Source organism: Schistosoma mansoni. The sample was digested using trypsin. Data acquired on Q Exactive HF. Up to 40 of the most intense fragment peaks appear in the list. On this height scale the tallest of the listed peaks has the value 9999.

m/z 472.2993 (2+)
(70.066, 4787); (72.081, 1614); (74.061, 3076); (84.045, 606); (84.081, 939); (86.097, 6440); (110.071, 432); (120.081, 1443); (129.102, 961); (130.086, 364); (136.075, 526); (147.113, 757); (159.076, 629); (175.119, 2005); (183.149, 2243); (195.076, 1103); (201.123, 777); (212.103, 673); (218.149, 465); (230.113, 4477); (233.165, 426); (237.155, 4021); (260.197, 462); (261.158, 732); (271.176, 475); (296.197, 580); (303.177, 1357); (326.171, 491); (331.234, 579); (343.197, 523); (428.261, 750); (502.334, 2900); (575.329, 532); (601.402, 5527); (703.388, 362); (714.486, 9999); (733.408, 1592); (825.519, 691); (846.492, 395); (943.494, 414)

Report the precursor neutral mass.
It comes to 942.584 Da, via (m/z − 1.00728) × 2.

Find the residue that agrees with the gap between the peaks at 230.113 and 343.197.
The step is 113.084; leucine or isoleucine (L/I) has residue mass 113.084 and matches it.

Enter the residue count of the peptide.
Its length is 8 residues.

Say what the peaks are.
y(6) (714.486); imm. L/I (86.097); y(5) (601.402); b(2) (230.113); a(1) (74.061); y(4) (502.334); y(1) (175.119); imm. V (72.081); internal-VT (201.123); y(7)-NH3 (825.519); b(2)-H2O (212.103); imm. Q-NH3 (84.045); b(3) (343.197); b(3)-NH3 (326.171); y(2)-NH3 (271.176)

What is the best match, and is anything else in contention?
TQIVTLLR (99%)